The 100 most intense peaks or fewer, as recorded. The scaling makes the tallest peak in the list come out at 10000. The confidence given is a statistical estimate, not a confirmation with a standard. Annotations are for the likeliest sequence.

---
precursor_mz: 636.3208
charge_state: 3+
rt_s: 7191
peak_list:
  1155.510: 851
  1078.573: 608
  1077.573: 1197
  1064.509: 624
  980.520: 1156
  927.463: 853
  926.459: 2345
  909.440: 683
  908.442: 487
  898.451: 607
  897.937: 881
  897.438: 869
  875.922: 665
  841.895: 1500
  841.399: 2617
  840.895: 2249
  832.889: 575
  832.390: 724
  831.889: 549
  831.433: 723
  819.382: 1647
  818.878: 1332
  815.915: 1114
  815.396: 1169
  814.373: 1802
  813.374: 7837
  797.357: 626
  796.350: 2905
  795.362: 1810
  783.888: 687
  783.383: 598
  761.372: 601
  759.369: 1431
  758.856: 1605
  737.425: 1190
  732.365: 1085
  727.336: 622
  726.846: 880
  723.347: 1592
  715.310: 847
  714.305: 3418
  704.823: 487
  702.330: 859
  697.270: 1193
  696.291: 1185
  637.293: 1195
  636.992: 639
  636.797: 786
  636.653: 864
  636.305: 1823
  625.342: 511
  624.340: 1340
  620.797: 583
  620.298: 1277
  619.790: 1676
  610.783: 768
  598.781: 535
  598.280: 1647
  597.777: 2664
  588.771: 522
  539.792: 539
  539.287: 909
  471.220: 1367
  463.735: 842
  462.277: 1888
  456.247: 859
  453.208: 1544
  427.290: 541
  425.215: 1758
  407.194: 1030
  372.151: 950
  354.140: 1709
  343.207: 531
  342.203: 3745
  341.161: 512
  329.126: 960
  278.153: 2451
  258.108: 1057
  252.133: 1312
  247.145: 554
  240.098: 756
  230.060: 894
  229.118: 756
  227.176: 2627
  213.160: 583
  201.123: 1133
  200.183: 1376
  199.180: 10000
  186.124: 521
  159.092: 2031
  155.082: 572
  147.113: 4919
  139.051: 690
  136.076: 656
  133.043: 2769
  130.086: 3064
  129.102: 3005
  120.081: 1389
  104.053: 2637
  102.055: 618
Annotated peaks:
mz,ion
199.180,a2
147.113,y1
342.203,b3
130.086,y1-NH3
129.102,y1-H2O
104.053,M immonium
227.176,b2
841.399,y15++ iso1
278.153,y2
840.895,y15++
462.277,y4
619.790,y11++
841.895,y15++ iso2
200.183,a2 iso1
897.937,y16++ iso1
726.846,y13++
897.438,y16++
610.783,y11-H2O++
832.390,y15-NH3++
783.888,y14++ iso1
783.383,y14++
832.889,y15-NH3++ iso1
831.889,y15-H2O++
343.207,b3 iso1
Sequence: LLDIVDPTPQTVDALMK plus a calcium ion in place of two protons (+37.947 Da), site not determined (90%)

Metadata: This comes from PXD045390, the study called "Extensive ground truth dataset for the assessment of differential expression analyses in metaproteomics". Protein cleavage by trypsin. For these measurements the instrument was Orbitrap Exploris 480 and fragmentation was done by HCD.